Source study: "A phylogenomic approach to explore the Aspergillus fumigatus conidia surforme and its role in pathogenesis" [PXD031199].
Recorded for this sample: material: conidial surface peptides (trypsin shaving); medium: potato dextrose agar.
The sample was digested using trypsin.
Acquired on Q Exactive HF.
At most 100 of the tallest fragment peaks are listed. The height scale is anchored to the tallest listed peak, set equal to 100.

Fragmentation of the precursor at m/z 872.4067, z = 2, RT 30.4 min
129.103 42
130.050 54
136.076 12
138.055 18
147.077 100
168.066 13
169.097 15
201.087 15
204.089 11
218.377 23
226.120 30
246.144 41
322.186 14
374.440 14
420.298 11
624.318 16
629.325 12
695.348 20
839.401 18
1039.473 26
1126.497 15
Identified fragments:
m/z 147.077: y(1)
m/z 130.050: y(1)-NH3
m/z 246.144: y(2)
m/z 1039.473: b(12)
m/z 695.348: b(8)
m/z 839.401: b(10)
m/z 624.318: b(7)
m/z 201.087: int. AE
m/z 1126.497: b(13)
m/z 322.186: b(3)
Suggested sequence: ALHSGSAAGSAESEVGSVQ (0.90)
Theoretical neutral mass: 1742.8071 Da; Precursor error: -4.7 ppm; Backbone bonds with an ion: 8 of 18; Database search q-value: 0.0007; Neutral mass: 1742.799 Da; Peptide ends: one end was not made by the enzyme